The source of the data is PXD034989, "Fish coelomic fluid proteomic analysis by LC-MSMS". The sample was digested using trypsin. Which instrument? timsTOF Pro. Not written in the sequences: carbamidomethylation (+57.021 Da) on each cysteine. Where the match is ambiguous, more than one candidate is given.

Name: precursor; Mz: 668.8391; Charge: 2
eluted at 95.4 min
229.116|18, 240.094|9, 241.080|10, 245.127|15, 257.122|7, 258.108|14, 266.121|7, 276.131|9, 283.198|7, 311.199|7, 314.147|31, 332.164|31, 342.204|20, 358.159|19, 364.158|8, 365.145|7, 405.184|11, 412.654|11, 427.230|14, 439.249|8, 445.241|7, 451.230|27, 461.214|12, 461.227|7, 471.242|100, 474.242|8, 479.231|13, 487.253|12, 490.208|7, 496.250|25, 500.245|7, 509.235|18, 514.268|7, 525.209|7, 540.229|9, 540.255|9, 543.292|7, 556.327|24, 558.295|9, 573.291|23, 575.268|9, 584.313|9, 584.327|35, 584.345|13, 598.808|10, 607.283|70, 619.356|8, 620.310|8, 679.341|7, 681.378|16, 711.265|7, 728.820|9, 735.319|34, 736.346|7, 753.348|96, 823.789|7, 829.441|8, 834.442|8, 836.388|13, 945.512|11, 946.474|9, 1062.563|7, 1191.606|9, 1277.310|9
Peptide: LEIDLPFSFQQ - high, 98%
Elemental formula: C63H93N13O19
Precursor mass error: -5.5 ppm
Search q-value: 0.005
Neutral mass: 1335.664 Da
Order not fixed by the main ion series: L1-D4, S8-Q11
Peaks accounted for: y4 (509.235), y6 +PF (753.348), b4 (471.242), b5 +L (584.327), b6 +P (681.378), y2-H2O (257.122), y2-NH3 (258.108), internal-IDL (342.204), internal-EID (358.159), internal-LPFS (445.241), internal-PFSFQ (607.283)